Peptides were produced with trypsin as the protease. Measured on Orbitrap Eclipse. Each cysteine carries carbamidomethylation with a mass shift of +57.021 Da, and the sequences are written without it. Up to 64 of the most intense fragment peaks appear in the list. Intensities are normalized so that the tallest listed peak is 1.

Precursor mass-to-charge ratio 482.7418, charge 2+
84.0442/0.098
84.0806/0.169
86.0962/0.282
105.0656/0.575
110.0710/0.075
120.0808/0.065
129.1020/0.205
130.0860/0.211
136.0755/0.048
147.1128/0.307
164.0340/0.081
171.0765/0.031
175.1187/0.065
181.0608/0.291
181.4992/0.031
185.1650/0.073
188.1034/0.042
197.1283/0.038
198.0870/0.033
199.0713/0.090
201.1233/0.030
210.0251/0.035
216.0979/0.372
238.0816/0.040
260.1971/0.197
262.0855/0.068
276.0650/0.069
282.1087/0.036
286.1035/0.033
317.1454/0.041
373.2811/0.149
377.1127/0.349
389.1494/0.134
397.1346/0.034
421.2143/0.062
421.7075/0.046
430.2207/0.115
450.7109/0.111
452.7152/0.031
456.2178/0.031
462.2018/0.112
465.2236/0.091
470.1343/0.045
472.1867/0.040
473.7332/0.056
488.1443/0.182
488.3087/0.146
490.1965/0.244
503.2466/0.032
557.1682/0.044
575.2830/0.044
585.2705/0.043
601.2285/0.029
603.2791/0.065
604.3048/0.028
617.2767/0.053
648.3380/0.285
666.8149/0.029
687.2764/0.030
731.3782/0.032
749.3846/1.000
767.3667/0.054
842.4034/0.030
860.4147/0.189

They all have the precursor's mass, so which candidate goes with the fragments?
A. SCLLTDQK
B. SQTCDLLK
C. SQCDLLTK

B, peptide SQTCDLLK. Matched b and y ions: 2 for A, 8 for B and 3 for C.

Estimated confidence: 0.99
Matched peaks: 147.11 = y1, 260.20 = y2, 373.28 = y3, 488.31 = y4, 648.34 = y5, 749.38 = y6, 216.10 = b2, 317.15 = b3, 129.10 = y1-18, 130.09 = y1-17, 731.38 = y6-18, 860.41 = y7-17, 430.22 = y7-18^2, 198.09 = b2-18, 199.07 = b2-17, 687.28 = b6-18, 188.10 = a2, 473.73 = precursor-18^2, 262.09 = TC internal, 276.07 = CD internal, 377.11 = TCD internal, 389.15 = CDL internal, 490.20 = TCDL internal, 84.04 = immonium Q-17, 84.08 = immonium K-17, 86.10 = immonium L/I